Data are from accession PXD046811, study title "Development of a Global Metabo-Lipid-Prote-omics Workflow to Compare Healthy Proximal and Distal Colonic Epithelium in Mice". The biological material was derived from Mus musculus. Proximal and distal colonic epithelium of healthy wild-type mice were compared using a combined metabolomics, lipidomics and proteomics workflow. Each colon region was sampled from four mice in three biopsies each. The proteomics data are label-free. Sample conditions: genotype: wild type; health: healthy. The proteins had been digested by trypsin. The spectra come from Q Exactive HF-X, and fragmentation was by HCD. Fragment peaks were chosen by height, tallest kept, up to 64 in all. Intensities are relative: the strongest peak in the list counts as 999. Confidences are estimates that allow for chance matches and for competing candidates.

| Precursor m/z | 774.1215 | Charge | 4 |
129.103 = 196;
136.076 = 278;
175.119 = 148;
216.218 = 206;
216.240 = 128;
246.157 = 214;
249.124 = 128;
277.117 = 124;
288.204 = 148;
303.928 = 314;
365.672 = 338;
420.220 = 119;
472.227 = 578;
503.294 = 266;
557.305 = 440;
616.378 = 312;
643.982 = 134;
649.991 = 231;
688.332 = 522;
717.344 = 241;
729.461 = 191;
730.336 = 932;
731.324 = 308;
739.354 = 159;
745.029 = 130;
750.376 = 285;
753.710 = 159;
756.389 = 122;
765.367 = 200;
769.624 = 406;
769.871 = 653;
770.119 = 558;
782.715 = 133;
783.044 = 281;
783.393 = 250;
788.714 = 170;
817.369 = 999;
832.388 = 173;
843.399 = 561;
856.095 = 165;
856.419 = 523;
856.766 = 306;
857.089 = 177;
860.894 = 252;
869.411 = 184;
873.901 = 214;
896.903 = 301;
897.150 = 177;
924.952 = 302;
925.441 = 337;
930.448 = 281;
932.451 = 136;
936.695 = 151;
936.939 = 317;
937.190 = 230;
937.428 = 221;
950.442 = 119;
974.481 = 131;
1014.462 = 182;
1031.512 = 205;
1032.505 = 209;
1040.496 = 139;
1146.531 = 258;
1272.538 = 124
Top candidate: RASLEPEQEAGHQTEGKVDTLSPEEEAR, secure
Elemental formula: C127H205N39O51; Calculated monoisotopic mass: 3092.4647 Da; Backbone bonds with an ion: 14 of 27; Source protein: Cell growth regulator with EF hand domain protein 1 (Cgref1, Q8R1U2)
Explained peaks:
| m/z | ion |
|---|---|
| 817.369 | y7 |
| 730.336 | y6 |
| 769.871 | precursor-17^4 |
| 770.119 | precursor-17^4 M+1 |
| 688.332 | b19^3 |
| 557.305 | b5 |
| 769.624 | precursor-18^4 |
| 365.672 | y6^2 |
| 924.952 | b17^2 |
| 930.448 | y8 |
| 1146.531 | y10 |
| 860.894 | b16^2 |
| 783.393 | b7 |
| 717.344 | b13^2 |
| 649.991 | b18^3 |
| 246.157 | y2 |
| 1031.512 | y9 |
| 1014.462 | y9-17 |
| 832.388 | b15^2 |
| 788.714 | b22^3 |
| 175.119 | y1 |
| 1040.496 | b9 |
| 974.481 | b18^2 |